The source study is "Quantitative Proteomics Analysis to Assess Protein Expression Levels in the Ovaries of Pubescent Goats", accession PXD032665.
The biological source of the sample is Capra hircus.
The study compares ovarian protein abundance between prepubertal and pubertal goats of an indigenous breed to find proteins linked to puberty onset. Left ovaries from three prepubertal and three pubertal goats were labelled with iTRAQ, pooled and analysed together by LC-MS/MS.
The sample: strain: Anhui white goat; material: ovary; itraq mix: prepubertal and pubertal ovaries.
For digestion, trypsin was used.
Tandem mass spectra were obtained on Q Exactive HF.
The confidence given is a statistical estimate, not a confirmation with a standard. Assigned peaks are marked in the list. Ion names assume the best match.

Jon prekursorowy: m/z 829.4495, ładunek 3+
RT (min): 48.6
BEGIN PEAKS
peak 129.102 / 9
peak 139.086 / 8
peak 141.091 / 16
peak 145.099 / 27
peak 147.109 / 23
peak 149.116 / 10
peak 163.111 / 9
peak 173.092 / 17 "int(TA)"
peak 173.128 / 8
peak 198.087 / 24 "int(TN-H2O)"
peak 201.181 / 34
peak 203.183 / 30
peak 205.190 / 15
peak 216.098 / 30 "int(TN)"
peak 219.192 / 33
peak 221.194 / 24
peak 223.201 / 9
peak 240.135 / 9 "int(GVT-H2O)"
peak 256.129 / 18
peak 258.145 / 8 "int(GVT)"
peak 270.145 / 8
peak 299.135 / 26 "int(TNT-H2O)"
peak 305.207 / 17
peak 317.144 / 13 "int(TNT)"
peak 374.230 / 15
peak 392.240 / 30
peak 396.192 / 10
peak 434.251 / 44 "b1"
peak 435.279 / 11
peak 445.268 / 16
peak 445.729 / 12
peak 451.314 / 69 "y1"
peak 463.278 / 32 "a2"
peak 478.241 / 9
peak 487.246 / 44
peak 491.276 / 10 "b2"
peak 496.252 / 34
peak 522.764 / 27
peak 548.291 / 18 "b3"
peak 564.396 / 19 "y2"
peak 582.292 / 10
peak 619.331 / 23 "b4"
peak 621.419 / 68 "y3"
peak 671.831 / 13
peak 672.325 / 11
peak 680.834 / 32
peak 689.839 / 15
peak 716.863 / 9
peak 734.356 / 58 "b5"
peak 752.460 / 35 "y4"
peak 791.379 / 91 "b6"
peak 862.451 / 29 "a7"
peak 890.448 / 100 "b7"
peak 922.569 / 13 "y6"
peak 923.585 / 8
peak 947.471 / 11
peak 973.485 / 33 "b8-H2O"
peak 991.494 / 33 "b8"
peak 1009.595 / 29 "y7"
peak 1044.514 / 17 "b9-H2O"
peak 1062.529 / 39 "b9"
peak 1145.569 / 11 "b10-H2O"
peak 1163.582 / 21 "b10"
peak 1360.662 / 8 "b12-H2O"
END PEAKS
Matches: {"(itraq8)-EGGADGVTATNTVSGLMGLK(itraq8)": "99%"}
Mods: an iTRAQ 8-plex tag on the N-terminus and an iTRAQ 8-plex tag on K20
Elemental formula: C91[13C]14H180N28[15N]2O36S
Theoretical neutral mass: 2485.3308 Da
Mass error: -1.6 ppm
Backbone bonds with an ion: 16 of 19
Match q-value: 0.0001
Precursor neutral mass: 2485.327 Da